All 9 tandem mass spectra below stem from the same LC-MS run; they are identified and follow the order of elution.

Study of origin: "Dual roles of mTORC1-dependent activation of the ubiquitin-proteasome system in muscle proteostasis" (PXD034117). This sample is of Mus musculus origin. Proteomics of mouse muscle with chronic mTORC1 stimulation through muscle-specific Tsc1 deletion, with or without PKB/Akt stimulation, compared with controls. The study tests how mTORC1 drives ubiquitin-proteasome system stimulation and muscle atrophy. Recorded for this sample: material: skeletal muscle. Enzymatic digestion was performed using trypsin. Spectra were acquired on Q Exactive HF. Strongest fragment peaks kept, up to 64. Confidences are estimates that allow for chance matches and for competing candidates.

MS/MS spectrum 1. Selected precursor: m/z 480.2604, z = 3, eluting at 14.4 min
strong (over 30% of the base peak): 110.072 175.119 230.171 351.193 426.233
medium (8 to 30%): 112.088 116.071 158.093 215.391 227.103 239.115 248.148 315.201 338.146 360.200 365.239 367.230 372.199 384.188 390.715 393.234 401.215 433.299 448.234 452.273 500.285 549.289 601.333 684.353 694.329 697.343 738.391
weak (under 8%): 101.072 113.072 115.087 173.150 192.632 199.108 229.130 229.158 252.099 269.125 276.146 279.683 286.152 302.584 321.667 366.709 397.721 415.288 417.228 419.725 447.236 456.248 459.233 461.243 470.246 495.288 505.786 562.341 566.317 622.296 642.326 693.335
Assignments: 175.119 y1 +R | 401.215 y3 +PE | 500.285 y4 +V | 601.333 y5 +T | 738.391 y6 +H | 229.158 b2^2 +(+229.16)-AR | 351.193 b4^2 +ED | 419.725 b5^2 +H | 470.246 b6^2 +T | 158.093 y1-NH3 | 286.152 y2-H2O | 384.188 y3-NH3 | 684.353 b4-NH3 | 461.243 b6-H2O^2 | 110.072 imm. H | 112.088 imm. R-NH3 | 230.171 whole tag
Possible sequences:
1. (+229.16)-AREDHTVPER (confident, 99%)
Source protein: Inter-alpha-trypsin inhibitor heavy chain H3 (Itih3, Q61704)
Species: Mus musculus
Precursor neutral mass: 1437.759 Da

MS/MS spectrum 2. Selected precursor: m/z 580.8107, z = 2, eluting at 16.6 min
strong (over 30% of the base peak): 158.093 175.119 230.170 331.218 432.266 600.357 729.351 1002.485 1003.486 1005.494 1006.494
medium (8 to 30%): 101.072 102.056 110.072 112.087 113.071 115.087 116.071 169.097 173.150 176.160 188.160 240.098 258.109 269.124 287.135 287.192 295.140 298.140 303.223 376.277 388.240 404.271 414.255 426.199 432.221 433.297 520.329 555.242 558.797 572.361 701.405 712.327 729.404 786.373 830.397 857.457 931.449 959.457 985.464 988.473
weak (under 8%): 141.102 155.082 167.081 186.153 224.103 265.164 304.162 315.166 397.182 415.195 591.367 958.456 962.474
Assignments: 175.119 y1 +R | 304.162 y2 +E | 432.221 y3 +Q | 729.351 y6 +PAE | 830.397 y7 +T | 331.218 b1 +(+229.16)-T | 432.266 b2 +T | 600.357 b4 +PA | 729.404 b5 +E | 857.457 b6 +Q | 158.093 y1-NH3 | 287.135 y2-NH3 | 415.195 y3-NH3 | 712.327 y6-NH3 | 414.255 b2-H2O | 303.223 a1 | 404.271 a2 | 572.361 a4 | 701.405 a5 | 298.140 internal PAE | 426.199 internal PAEQ | 555.242 internal PAEQE | 101.072 imm. Q | 102.056 imm. E | 112.087 imm. R-NH3 | 230.170 whole tag
Possible sequences:
1. (+229.16)-TTPAEQER (confident, 99%)
Source protein: Periodic tryptophan protein 2 homolog (Pwp2, Q8BU03)
Species: Mus musculus
Precursor neutral mass: 1159.607 Da

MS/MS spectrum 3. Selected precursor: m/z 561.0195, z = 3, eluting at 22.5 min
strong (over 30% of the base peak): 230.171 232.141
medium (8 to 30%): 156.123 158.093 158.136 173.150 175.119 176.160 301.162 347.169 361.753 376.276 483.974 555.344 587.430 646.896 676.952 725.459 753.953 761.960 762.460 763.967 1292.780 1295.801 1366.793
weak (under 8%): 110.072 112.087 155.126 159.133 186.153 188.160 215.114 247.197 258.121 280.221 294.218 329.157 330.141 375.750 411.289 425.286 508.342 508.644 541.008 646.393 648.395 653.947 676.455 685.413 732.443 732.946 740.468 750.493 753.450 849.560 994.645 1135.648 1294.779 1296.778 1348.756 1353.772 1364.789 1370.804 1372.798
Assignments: 175.119 y1 +R | 232.141 y2 +G | 347.169 y3 +D | 587.430 b1 +(+229.16)-K(+229.16) | 294.218 b1^2 | 750.493 b2 +Y | 375.750 b2^2 | 849.560 b3 +V | 425.286 b3^2 | 725.459 b6^2 +QK(+229.16)D | 158.093 y1-NH3 | 215.114 y2-NH3 | 329.157 y3-H2O | 330.141 y3-NH3 | 555.344 prec-NH3^3 | 112.087 imm. R-NH3 | 230.171 whole tag
Possible sequences:
1. (+229.16)-K(+229.16)YVQK(+229.16)DGR (confident, 99%)
Source protein: Four and a half LIM domains protein 1 (Fhl1, P97447)
Species: Mus musculus
Precursor neutral mass: 1680.037 Da

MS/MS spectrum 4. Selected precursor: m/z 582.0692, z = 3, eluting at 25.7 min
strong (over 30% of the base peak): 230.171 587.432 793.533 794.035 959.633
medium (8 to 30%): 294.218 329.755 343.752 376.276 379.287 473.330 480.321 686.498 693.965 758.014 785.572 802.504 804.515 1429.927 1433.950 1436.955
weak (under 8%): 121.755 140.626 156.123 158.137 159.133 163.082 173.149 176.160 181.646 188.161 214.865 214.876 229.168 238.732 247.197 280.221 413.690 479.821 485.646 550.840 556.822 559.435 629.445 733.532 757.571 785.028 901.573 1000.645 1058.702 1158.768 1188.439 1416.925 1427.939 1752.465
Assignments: 376.276 y1 +K(+229.16) | 733.532 y2 +K(+229.16) | 959.633 y4 +PE | 480.321 y4^2 | 1058.702 y5 +V | 587.432 b1 +(+229.16)-K(+229.16) | 294.218 b1^2 | 686.498 b2 +V | 343.752 b2^2 | 785.572 b3 +V | 559.435 a1 | 757.571 a3 | 230.171 whole tag
Possible sequences:
1. (+229.16)-K(+229.16)VVPEK(+229.16)K(+229.16) (fairly confident, 95%)
Source protein: Titin (Ttn, A2ASS6)
Species: Mus musculus
Precursor neutral mass: 1743.186 Da

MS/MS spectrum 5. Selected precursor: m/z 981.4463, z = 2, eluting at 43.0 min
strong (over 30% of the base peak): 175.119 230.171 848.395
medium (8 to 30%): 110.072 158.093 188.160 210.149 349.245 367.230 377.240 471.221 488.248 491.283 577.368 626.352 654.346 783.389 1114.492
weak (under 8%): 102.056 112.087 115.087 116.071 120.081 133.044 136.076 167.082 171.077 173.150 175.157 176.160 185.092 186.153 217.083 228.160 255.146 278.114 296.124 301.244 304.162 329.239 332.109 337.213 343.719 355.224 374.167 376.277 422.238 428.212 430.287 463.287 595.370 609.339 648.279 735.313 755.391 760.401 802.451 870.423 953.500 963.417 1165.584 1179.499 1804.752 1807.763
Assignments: 175.119 y1 +R | 304.162 y2 +E | 488.248 y4 +PS | 648.279 y5 +C(+57.02) | 735.313 y6 +S | 848.395 y7 +I | 963.417 y8 +D | 1179.499 y10 +SE | 377.240 b1 +(+229.16)-F | 491.283 b2 +N | 654.346 b3 +Y | 783.389 b4 +E | 870.423 b5 +S | 1114.492 b7 +ED | 158.093 y1-NH3 | 374.167 y3-NH3 | 471.221 y4-NH3 | 349.245 a1 | 463.287 a2 | 626.352 a3 | 755.391 a4 | 167.082 internal PS-H2O | 185.092 internal PS | 217.083 internal ES | 278.114 internal NY | 332.109 internal SED | 102.056 imm. E | 112.087 imm. R-NH3 | 120.081 imm. F | 133.044 imm. C(cam) | 136.076 imm. Y | 230.171 whole tag
Possible sequences:
1. (+229.16)-FNYESEDISC(+57.02)PSER (confident, 99%)
Source protein: Anoctamin-6 (Ano6, Q6P9J9)
Species: Mus musculus
Precursor neutral mass: 1960.878 Da

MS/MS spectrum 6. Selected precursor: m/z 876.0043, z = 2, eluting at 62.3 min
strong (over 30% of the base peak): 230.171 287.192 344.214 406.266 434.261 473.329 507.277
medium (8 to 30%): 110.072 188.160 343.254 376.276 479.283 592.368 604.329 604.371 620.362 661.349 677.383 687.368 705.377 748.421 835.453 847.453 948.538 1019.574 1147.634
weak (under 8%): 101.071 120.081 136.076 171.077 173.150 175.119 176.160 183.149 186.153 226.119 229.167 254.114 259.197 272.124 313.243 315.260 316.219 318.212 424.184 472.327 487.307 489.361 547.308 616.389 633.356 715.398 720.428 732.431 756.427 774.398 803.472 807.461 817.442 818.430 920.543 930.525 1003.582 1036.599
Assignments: 376.276 y1 +K(+229.16) | 473.329 y2 +P | 604.371 y3 +M | 732.431 y4 +Q | 803.472 y5 +A | 1003.582 y7 +SL | 344.214 b1 +(+229.16)-N | 507.277 b2 +Y | 620.362 b3 +I | 748.421 b4 +Q | 835.453 b5 +S | 948.538 b6 +L | 1019.574 b7 +A | 1147.634 b8 +Q | 715.398 y4-NH3 | 817.442 b5-H2O | 818.430 b5-NH3 | 930.525 b6-H2O | 316.219 a1 | 479.283 a2 | 592.368 a3 | 720.428 a4 | 807.461 a5 | 920.543 a6 | 101.071 imm. Q | 136.076 imm. Y | 230.171 whole tag
Possible sequences:
1. (+229.16)-NYIQSLAQMPK(+229.16) (confident, 99%)
Source protein: Mitogen-activated protein kinase 14 (Mapk14, P47811)
Species: Mus musculus
Precursor neutral mass: 1749.994 Da

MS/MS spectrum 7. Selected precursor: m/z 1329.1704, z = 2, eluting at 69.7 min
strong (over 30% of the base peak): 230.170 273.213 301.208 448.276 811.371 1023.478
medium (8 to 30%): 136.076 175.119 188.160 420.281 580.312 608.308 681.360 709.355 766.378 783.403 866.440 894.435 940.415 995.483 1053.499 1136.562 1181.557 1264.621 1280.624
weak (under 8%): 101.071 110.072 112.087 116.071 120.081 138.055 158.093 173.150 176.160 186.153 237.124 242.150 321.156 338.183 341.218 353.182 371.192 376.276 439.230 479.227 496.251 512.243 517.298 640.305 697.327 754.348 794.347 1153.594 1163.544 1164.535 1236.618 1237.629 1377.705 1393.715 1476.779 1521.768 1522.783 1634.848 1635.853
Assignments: 175.119 y1 +R | 338.183 y2 +Y | 439.230 y3 +T | 496.251 y4 +G | 640.305 y6 +GS | 697.327 y7 +G | 754.348 y8 +G | 811.371 y9 +G | 940.415 y10 +E | 1053.499 y11 +L | 1181.557 y12 +Q | 1280.624 y13 +V | 1393.715 y14 +L | 1521.768 y15 +Q | 1634.848 y16 +L | 301.208 b1 +(+229.16)-A | 448.276 b2 +F | 608.308 b3 +C(+57.02) | 709.355 b4 +T | 766.378 b5 +G | 894.435 b6 +Q | 1023.478 b7 +E | 1136.562 b8 +L | 1264.621 b9 +Q | 1377.705 b10 +L | 1476.779 b11 +V | 158.093 y1-NH3 | 321.156 y2-NH3 | 479.227 y4-NH3 | 794.347 y9-NH3 | 1163.544 y12-H2O | 1164.535 y12-NH3 | 273.213 a1 | 420.281 a2 | 580.312 a3 | 681.360 a4 | 866.440 a6 | 995.483 a7 | 1236.618 a9 | 242.150 internal LQ | 341.218 internal QLV | 353.182 internal QEL-H2O | 371.192 internal QEL | 101.071 imm. Q | 112.087 imm. R-NH3 | 120.081 imm. F | 136.076 imm. Y | 230.170 whole tag | 1237.629 a9+i | 1522.783 y15+i | 1635.853 y16+i
Possible sequences:
1. (+229.16)-AFC(+57.02)TGQELQLVQLEGGGGSGTYR (confident, 99%)
Source protein: EH domain-binding protein 1-like protein 1 (Ehbp1l1, Q99MS7)
Species: Mus musculus
Precursor neutral mass: 2656.326 Da

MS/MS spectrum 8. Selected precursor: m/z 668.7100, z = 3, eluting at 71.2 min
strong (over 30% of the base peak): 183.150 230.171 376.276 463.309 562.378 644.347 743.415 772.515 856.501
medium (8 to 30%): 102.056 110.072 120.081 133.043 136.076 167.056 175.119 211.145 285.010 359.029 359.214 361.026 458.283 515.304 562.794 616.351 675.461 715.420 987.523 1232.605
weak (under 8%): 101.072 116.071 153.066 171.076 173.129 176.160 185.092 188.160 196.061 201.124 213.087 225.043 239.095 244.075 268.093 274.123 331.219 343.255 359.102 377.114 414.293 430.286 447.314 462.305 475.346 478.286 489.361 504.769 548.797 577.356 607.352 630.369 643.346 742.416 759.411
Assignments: 376.276 y1 +K(+229.16) | 463.309 y2 +S | 562.378 y3 +V | 675.461 y4 +L | 772.515 y5 +P | 359.214 b1 +(+229.16)-E | 458.283 b2 +V | 515.304 b3 +G | 644.347 b4 +E | 743.415 b5 +V | 856.501 b6 +L | 1232.605 b9 +C(+57.02)TD | 331.219 a1 | 430.286 a2 | 616.351 a4 | 715.420 a5 | 183.150 internal PL-CO | 185.092 internal DP-CO | 211.145 internal PL | 213.087 internal DP | 274.123 internal LC(+57.02) | 359.102 internal C(+57.02)TD-H2O | 377.114 internal C(+57.02)TD | 102.056 imm. E | 133.043 imm. C(cam) | 230.171 whole tag
Possible sequences:
1. (+229.16)-EVGEVLC(+57.02)TDPLVSK(+229.16) (confident, 99%)
Source protein: Succinate-semialdehyde dehydrogenase, mitochondrial (Aldh5a1, Q8BWF0)
Species: Mus musculus
Precursor neutral mass: 2003.108 Da

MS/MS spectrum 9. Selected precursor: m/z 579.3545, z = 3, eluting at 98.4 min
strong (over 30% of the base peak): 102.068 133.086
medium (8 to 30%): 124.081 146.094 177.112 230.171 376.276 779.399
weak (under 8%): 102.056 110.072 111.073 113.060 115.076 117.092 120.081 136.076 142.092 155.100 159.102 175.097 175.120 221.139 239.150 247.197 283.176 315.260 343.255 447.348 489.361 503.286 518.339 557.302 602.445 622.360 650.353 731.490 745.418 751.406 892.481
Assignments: 376.276 y1 +K(+229.16) | 489.361 y2 +L | 602.445 y3 +L | 731.490 y4 +E | 343.255 b1 +(+229.16)-I | 503.286 b2 +C(+57.02) | 650.353 b3 +F | 779.399 b4 +E | 892.481 b5 +L | 315.260 a1 | 622.360 a3 | 751.406 a4 | 102.056 imm. E | 120.081 imm. F | 230.171 whole tag
Possible sequences:
1. (+229.16)-IC(+57.02)FELLELLK(+229.16) (fairly confident, 90%)
Source protein: Splicing factor 3B subunit 1 (Sf3b1, Q99NB9)
Species: Mus musculus
Precursor neutral mass: 1735.042 Da